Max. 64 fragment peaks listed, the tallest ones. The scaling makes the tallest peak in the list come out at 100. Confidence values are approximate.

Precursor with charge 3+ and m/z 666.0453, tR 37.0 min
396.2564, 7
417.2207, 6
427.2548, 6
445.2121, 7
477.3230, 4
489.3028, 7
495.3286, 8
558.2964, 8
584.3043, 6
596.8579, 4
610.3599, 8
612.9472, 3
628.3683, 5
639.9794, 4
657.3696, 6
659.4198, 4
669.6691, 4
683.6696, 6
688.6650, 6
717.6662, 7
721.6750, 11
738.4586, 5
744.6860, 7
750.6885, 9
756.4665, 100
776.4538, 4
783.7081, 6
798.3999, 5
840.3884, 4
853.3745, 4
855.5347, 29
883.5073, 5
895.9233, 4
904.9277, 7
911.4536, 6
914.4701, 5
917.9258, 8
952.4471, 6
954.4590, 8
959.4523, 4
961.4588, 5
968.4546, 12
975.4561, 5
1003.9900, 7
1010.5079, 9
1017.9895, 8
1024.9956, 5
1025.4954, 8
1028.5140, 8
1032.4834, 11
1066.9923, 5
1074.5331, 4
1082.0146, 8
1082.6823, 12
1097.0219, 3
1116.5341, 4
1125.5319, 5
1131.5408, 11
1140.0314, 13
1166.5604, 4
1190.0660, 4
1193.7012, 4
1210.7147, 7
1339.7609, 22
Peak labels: 489.3028 y4 | 659.4198 y6 +GI | 756.4665 y7 +P | 855.5347 y8 +V | 1210.7147 y11 +QNI | 1339.7609 y12 +E | 776.4538 y14++ +LV | 883.5073 y16++ +DV | 445.2121 b4 | 558.2964 b5 +L | 657.3696 b6 +V | 914.4701 b8 +EQ | 1028.5140 b9 +N | 738.4586 y7-H2O | 1193.7012 y11-NH3 | 596.8579 y11-H2O++ | 1010.5079 b9-H2O | 417.2207 a4 | 427.2548 int VDVL | 495.3286 int PGIKV | 610.3599 int PGIKVD
Best candidate: MVDVLVEQNIVPGIKVDK
Reliability: very high, 99%
Alternatives: nothing close
Formula: C89H154N22O27S | Theoretical neutral mass: 1995.1074 Da | Error: +3.3 ppm | Matched intensity: 49% | Bonds covered: 11 of 17 | Observed mass: 1995.114 Da | Order taken from the database: M1-V2, D3-V4, G13-I14, K15-K18

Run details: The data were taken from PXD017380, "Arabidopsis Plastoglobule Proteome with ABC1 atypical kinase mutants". Source species: Arabidopsis thaliana. Conditions of this sample: strain: Col-0; time: 2.5 weeks growth; medium: soil, 16 hour photoperiod. The protease here was trypsin. Data were collected on Q Exactive.